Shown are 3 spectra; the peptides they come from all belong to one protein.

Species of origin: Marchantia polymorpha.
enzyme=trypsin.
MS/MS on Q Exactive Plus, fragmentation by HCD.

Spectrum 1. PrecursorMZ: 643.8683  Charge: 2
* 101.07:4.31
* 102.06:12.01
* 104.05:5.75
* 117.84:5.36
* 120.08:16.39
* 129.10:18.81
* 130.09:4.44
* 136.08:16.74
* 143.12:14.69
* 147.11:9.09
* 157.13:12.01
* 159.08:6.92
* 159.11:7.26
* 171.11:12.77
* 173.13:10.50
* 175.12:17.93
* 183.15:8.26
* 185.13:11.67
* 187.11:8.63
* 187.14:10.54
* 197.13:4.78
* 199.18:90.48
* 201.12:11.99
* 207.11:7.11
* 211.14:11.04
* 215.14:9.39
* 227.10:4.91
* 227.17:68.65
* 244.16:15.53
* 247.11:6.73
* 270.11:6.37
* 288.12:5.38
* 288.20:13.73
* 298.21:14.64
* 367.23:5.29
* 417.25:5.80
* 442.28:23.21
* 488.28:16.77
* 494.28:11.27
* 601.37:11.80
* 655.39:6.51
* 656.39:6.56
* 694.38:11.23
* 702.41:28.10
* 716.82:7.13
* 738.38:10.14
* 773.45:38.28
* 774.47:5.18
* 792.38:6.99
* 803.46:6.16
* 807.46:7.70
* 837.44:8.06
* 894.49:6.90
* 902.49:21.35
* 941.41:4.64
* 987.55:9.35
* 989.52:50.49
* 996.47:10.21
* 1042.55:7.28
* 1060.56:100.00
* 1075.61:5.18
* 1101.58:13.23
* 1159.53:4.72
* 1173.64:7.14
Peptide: LLASEATIAELR
Certainty: 99%
Fragment ions:
102.06 → E immonium
157.13 → int. LA-28
159.08 → int. AS
175.12 → y1
185.13 → int. LA
187.14 → int. TI-28
197.13 → int. TI-18
199.18 → a2
215.14 → int. TI
227.17 → b2
270.11 → int. ASE-18
288.12 → int. ASE
288.20 → y2
298.21 → b3
367.23 → b4-18
417.25 → y3
488.28 → y4
601.37 → y5
702.41 → y6
773.45 → y7
902.49 → y8
989.52 → y9
1042.55 → y10-18
1060.56 → y10
1173.64 → y11
Likely interfering peptide: AVITISADYGFGDSETKR [z=3] - b2 171.11, b7 656.39, y7 792.38, y9 996.47, y10 1159.53

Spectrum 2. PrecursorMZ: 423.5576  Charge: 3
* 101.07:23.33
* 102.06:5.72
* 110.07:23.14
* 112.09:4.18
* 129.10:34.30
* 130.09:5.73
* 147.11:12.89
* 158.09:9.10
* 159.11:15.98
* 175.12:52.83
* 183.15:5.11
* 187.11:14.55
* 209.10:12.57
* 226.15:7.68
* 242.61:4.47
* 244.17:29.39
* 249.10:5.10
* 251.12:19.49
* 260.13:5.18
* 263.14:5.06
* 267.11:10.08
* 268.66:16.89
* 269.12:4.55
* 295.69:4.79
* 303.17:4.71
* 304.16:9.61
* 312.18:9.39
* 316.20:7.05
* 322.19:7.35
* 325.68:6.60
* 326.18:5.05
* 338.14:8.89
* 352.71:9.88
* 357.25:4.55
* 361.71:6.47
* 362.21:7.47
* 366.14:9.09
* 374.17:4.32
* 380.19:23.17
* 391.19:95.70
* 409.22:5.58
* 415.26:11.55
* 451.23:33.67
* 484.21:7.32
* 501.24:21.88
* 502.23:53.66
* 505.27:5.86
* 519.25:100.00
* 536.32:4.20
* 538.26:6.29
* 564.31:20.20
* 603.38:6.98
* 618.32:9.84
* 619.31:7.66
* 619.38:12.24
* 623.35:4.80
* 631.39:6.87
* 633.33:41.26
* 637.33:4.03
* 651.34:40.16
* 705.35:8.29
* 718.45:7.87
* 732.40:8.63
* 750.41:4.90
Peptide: LEHALSVQSER
Certainty: 99%
Fragment ions:
101.07 → Q immonium
102.06 → E immonium
110.07 → H immonium
112.09 → R-17 immonium
158.09 → y1-17
159.11 → int. SV-28
175.12 → y1
187.11 → int. SV
209.10 → int. HA
249.10 → int. EH-18
251.12 → y4-18^2+
260.13 → y4^2+
267.11 → int. EH
304.16 → y2
322.19 → int. HAL
326.18 → b6^2+
338.14 → int. EHA
374.17 → y3-17
380.19 → b3
391.19 → y3
409.22 → int. HALS
451.23 → b4
501.24 → y4-18
502.23 → y4-17
519.25 → y4
536.32 → a5
564.31 → b5
618.32 → y5
623.35 → a6
633.33 → b6-18
651.34 → b6
705.35 → y6
732.40 → b7-18
750.41 → b7
Likely interfering peptide: KVYVLPK [z=2] - y1 147.11, y2 244.17, y3 357.25, b5 603.38, y5 619.38, y6 718.45

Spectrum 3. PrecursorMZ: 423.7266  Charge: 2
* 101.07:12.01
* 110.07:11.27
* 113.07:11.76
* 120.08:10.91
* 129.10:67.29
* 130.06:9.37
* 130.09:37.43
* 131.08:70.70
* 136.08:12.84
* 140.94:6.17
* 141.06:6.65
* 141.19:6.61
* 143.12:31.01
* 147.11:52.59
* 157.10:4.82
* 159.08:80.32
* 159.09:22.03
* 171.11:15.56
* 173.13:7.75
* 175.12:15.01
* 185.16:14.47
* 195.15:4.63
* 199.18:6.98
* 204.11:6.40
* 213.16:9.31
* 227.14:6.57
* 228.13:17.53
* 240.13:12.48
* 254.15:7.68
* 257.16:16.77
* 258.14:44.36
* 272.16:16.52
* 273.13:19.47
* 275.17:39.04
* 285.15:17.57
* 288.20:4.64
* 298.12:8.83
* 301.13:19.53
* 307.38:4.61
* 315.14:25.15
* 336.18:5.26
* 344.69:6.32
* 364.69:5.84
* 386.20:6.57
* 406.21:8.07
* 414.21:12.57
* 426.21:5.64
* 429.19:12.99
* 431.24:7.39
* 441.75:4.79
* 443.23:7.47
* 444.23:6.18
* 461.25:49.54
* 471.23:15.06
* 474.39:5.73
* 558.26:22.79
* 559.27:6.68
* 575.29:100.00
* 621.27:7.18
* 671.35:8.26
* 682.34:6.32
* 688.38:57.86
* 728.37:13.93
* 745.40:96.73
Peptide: TGLNWQK
Certainty: 99%
Fragment ions:
101.07 → Q immonium
129.10 → y1-18
130.09 → y1-17
131.08 → a2
141.06 → b2-18
143.12 → int. GL-28
147.11 → y1
159.08 → b2
159.09 → W immonium
171.11 → int. GL
228.13 → int. LN
254.15 → b3-18
257.16 → y2-18
258.14 → y2-17
272.16 → b3
273.13 → int. NW-28
275.17 → y2
285.15 → int. GLN
301.13 → int. NW
315.14 → int. WQ
336.18 → y5-17^2+
344.69 → y5^2+
364.69 → y6-17^2+
386.20 → b4
414.21 → int. LNW
429.19 → int. NWQ
444.23 → y3-17
461.25 → y3
471.23 → int. GLNW
558.26 → y4-17
575.29 → y4
671.35 → y5-17
688.38 → y5
728.37 → y6-17
745.40 → y6

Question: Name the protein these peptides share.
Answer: C2 domain-containing protein (AXG93_879s1070, A0A176WS12).